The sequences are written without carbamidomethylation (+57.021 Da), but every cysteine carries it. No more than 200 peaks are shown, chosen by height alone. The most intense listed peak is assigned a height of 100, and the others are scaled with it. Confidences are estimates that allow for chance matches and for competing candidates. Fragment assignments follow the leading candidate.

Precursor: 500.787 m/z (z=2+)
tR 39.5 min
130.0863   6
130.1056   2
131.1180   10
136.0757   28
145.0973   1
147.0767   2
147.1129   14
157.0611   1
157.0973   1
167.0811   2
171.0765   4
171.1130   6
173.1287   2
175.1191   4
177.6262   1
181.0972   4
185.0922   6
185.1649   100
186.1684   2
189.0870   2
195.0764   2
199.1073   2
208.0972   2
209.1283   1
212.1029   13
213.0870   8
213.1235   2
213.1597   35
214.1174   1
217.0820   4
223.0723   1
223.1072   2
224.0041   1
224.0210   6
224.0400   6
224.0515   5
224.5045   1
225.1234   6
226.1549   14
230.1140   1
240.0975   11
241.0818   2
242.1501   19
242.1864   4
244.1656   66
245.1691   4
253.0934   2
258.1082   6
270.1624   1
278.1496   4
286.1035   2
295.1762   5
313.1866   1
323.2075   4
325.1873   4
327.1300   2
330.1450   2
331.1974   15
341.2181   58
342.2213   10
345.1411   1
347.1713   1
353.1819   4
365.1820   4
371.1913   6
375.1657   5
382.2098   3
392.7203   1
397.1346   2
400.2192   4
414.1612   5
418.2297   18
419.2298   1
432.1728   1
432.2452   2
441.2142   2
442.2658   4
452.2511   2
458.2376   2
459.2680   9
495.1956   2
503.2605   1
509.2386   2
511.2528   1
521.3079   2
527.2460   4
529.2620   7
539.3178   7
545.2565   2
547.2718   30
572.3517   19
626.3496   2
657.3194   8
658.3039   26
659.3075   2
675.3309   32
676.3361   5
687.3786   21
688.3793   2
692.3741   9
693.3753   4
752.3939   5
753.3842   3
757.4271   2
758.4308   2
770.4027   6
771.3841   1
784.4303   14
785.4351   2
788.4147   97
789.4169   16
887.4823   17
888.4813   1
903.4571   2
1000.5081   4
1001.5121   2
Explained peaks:
- 130.09: y1-NH3
- 147.11: y1
- 157.10: int. SP-CO
- 167.08: int. SP-H2O
- 185.09: int. SP
- 185.16: a2
- 186.17: a2 isotope
- 189.09: int. ES-CO
- 213.16: b2
- 217.08: int. ES
- 226.15: y2-H2O
- 230.11: int. QE-CO
- 240.10: int. QE-H2O
- 242.15: int. LQ
- 244.17: y2
- 245.17: y2 isotope
- 258.11: int. QE
- 313.19: y3-H2O
- 327.13: int. QES-H2O
- 331.20: y3
- 341.22: int. VLQ
- 342.22: int. VLQ isotope
- 345.14: int. QES
- 353.18: int. LQE-H2O
- 371.19: int. LQE
- 400.22: y4-H2O
- 418.23: y4
- 419.23: y4 isotope
- 432.17: int. QESS
- 529.26: y5-H2O
- 547.27: y5
- 657.32: y6-H2O
- 658.30: y6-NH3
- 659.31: y6-NH3 isotope
- 675.33: y6
- 676.34: y6 isotope
- 770.40: y7-H2O
- 771.38: y7-NH3
- 788.41: y7
- 789.42: y7 isotope
- 887.48: y8
- 888.48: y8 isotope
Plausible peptides:
#1 LVLQESSPK: 99%
Mods: none
Elemental formula: C44H77N11O15
Calculated monoisotopic mass: 999.5601 Da
Cleavages seen: 8 of 8
From protein: Uncharacterized protein (KK1_010387, A0A151TVQ5)
Position in protein: 692-700
Neutral mass: 999.559 Da
Order not fixed by the main ion series: none

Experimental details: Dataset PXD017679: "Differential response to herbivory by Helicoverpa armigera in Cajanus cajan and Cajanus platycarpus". The analysed material came from Cajanus cajan. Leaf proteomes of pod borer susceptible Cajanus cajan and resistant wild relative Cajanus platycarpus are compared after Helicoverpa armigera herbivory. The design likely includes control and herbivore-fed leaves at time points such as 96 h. The sample: material: leaf. Proteins were subjected to digestion with trypsin. Measured on Q Exactive HF.